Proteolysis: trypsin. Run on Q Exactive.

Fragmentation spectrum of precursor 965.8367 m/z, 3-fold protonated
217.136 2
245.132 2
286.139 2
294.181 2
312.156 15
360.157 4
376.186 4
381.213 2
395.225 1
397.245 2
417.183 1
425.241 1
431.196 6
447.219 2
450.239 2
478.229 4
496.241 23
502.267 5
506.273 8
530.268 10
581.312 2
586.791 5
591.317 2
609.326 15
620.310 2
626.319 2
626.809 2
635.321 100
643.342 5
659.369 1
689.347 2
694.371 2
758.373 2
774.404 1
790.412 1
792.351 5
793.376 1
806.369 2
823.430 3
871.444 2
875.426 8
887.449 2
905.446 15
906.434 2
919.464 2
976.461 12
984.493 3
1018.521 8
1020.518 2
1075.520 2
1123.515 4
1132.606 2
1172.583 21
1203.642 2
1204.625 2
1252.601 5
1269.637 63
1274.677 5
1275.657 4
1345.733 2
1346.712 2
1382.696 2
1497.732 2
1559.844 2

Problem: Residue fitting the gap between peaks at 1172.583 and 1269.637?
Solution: Observed 97.054, residue mass 97.053, matched to proline (P).

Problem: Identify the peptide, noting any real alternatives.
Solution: MLDAVIDFLPSPVDIPPVTGELENGEK (prob. 99%)

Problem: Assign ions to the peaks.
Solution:
y(12)++: 635.321
y(12): 1269.637
internal-PSPVD: 496.241
y(11): 1172.583
internal-PSPVDI: 609.326
internal-PVD: 312.156
b(8): 905.446
y(9): 976.461
b(5): 530.268
b(9): 1018.521
y(8): 875.426
b(4): 431.196
y(11)++: 586.791
y(12)-NH3: 1252.601
b(6): 643.342
a(5): 502.267
b(3): 360.157
internal-IDF: 376.186
b(7): 758.373
y(10): 1075.520
internal-DAV: 286.139
internal-PSPV: 381.213
y(13): 1382.696
y(12)-NH3++: 626.809
a(2): 217.136
y(14): 1497.732
b(2): 245.132
y(12)-H2O++: 626.319
y(4): 447.219
internal-PPV: 294.181
y(6): 689.347
b(8)-H2O: 887.449
internal-PVDI: 425.241

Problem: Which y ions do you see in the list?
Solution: y4, y6, y8, y9, y10, y11, y12, y13 and y14.

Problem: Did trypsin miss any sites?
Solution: None.